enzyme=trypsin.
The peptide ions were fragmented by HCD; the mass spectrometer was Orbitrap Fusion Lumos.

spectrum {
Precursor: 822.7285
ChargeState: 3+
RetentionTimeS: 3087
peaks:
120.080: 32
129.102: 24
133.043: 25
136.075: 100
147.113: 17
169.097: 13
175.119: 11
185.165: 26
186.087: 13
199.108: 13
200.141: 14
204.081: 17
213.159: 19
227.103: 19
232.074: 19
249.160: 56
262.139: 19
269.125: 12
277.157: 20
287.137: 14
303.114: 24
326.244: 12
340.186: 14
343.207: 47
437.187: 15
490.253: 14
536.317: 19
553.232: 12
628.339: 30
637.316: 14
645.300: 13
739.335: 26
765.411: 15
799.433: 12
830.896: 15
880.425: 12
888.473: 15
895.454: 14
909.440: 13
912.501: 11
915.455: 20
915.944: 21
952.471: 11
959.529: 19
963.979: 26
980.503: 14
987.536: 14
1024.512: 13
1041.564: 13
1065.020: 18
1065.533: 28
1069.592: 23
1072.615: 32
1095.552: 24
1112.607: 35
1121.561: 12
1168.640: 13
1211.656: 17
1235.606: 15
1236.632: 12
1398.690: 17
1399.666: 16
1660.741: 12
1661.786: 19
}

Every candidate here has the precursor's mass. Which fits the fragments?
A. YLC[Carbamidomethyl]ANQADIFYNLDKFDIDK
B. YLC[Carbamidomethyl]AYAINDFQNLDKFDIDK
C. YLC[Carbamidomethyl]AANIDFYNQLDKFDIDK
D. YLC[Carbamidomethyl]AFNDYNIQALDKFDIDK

Final answer: C, YLC[Carbamidomethyl]AANIDFYNQLDKFDIDK. b and y ions that find a matching peak: 8 for A, 9 for B, 11 for C and 8 for D.

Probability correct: 0.99
Ion assignments:
  120.080 immonium F
  129.102 y1-H2O
  133.043 immonium C(cam)
  136.075 immonium Y
  147.113 y1
  249.160 a2
  262.139 y2
  277.157 b2
  303.114 int(C[Carbamidomethyl]AA)
  437.187 b3
  490.253 y4
  637.316 y5
  765.411 y6
  830.896 y13^2+
  880.425 y7
  1235.606 y10
  1398.690 y11